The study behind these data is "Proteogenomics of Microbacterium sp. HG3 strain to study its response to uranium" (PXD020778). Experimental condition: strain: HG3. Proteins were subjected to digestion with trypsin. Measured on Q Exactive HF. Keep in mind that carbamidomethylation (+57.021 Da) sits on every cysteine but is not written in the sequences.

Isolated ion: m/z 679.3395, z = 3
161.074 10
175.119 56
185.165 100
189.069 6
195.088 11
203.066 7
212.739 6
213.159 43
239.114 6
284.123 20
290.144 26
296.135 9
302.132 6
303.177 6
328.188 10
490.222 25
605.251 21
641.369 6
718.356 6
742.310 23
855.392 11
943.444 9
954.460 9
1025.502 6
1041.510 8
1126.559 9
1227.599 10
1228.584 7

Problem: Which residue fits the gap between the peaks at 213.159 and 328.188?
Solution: The observed gap, 115.029, agrees with the residue mass of aspartate (D), 115.027.

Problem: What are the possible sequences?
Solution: IVDSVTGHTTAVLHDAEDR
Assignment confidence: confident

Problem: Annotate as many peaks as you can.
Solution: 175.119 (y1+) | 185.165 (a2+) | 195.088 (int. GH) | 203.066 (int. DS) | 213.159 (b2+) | 239.114 (int. HT) | 284.123 (int. VDS-H2O) | 290.144 (y2+) | 296.135 (int. TGH) | 302.132 (int. VDS) | 328.188 (b3+) | 490.222 (y4+) | 605.251 (y5+) | 742.310 (y6+) | 855.392 (y7+) | 954.460 (y8+) | 1025.502 (y9+) | 1126.559 (y10+) | 1227.599 (y11+)

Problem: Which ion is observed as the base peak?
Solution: The annotation at m/z 185.165 is a2+, which stands for the first 2 residues (IV), charge 1+, minus CO.

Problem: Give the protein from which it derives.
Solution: Cell division initiation protein (MLI01_26730, A0A4Y4B7L8, Microbacterium maritypicum), residues 368 to 386; number of other genes with the same peptide: 3.

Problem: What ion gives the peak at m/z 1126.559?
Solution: The ion y10+ gives the peak at m/z 1126.559; it corresponds to the last 10 residues (TAVLHDAEDR), charge 1+.

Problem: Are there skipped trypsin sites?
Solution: No site was missed.